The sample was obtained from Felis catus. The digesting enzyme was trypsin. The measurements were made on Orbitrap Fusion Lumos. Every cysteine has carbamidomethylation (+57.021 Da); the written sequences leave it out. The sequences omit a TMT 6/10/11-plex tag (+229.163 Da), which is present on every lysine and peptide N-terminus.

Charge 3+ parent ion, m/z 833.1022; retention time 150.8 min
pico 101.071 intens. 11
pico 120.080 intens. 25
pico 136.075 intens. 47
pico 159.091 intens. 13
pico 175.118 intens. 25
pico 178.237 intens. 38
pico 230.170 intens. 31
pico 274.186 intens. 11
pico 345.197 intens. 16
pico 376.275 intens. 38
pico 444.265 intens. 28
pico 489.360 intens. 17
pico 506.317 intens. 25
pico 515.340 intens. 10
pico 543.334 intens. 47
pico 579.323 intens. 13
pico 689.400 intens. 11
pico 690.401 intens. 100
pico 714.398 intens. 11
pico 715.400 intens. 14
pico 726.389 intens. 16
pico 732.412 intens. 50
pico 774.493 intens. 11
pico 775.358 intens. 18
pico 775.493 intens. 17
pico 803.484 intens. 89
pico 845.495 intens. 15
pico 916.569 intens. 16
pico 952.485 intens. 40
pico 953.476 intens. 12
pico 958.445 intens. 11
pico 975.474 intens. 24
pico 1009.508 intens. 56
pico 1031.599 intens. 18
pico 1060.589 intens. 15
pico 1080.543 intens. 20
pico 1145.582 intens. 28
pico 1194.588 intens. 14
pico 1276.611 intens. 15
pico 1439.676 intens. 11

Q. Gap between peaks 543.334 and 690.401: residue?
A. The interval measures 147.067 and matches phenylalanine (F), residue mass 147.068.

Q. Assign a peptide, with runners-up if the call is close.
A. DVVFLIDGSQNAGPEFQYIR, probability 0.99

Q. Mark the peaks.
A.
101.071  imm. Q
120.080  imm. F
136.075  imm. Y
175.118  y1
230.170  cleaved tag
345.197  b1
444.265  b2
515.340  a3
543.334  b3
579.323  y4
690.401  b4
726.389  y5
775.493  a5
803.484  b5
916.569  b6
952.485  y7
1009.508  y8
1031.599  b7
1080.543  y9
1194.588  y10
Further peaks fit a co-eluting peptide: LYPELSQYMGLSLNEEEVR, 3+, precursor 833.76. Ions: y2 274.186, b2 506.317, b4 732.412, y6 775.358, b5 845.495, y8 975.474, b7 1060.589, y10 1145.582, y11 1276.611, y12 1439.676